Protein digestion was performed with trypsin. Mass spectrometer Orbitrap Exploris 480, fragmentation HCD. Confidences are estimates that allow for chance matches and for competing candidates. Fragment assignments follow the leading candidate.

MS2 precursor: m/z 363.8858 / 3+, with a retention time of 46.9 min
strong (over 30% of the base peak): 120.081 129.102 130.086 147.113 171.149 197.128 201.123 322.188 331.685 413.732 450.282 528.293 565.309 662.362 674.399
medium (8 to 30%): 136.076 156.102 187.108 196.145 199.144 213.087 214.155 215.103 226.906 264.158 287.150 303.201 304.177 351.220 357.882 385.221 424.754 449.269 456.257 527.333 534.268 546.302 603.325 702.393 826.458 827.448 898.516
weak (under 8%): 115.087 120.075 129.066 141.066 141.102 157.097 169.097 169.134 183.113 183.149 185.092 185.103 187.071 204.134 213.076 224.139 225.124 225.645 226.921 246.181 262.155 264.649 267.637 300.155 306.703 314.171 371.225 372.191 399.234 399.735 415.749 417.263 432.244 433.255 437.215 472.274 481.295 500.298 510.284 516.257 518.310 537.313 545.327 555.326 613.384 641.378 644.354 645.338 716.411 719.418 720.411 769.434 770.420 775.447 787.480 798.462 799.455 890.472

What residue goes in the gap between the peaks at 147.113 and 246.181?
That is a gap of 99.068, so it matches valine (V) (residue mass 99.068).

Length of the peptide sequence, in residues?
Length: 9 residues.

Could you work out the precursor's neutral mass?
Result 1088.636 Da; calc: (m/z − 1.00728) × 3.

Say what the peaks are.
y1 +K 147.113, y2 +V 246.181, y3 +G 303.201, y4 +E 432.244, y6^2+ +RI 351.220, y7^2+ +F 424.754, y8^2+ +L 481.295, b4 545.327, b8^2+ 472.274, y1-H2O 129.102, y1-NH3 130.086, y7-H2O^2+ 415.749, b2-H2O 224.139, b2-NH3 225.124, b3-NH3 372.191, b4-NH3 528.293, b4-H2O^2+ 264.158, b4-NH3^2+ 264.649, b5-NH3 641.378, b6-H2O 769.434, b6-NH3 770.420, b6-H2O^2+ 385.221, b7-H2O 826.458, b7-NH3 827.448, b7-H2O^2+ 413.732, a2 214.155, prec-H2O^3+ 357.882, int(IEG) 300.155, int(RIE) 399.234, int(LFR) 417.263, int(RIEG) 456.257, int(FRIE) 546.302, imm. F 120.081

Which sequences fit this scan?
  QLFRIEGVK (99%)